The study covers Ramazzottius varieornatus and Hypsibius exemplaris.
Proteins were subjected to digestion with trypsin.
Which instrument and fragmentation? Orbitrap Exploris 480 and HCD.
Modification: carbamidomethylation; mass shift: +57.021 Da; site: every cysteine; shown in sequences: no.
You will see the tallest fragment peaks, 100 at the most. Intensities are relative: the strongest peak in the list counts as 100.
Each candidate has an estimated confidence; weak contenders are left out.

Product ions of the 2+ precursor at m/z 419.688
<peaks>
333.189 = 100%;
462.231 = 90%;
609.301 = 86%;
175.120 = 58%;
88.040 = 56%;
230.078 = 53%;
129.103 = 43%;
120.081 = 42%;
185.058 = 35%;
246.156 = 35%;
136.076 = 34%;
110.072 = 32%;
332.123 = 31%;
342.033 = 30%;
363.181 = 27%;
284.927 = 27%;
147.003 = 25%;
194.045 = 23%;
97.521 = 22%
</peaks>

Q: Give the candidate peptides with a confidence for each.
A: DNFESAR
How sure: 98%
Competing matches: none

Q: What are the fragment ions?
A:
- y1+, 175.120
- y2+, 246.156
- y3+, 333.189
- y4+, 462.231
- y5+, 609.301
- b2+, 230.078
- a1+, 88.040
- Imm-F, 120.081

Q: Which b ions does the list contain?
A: b2.

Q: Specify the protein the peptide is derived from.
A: glutathione transferase (BV898_15644, A0A9X6ND64, Hypsibius exemplaris), residues 328 to 334 (other genes whose proteins hold it: 1).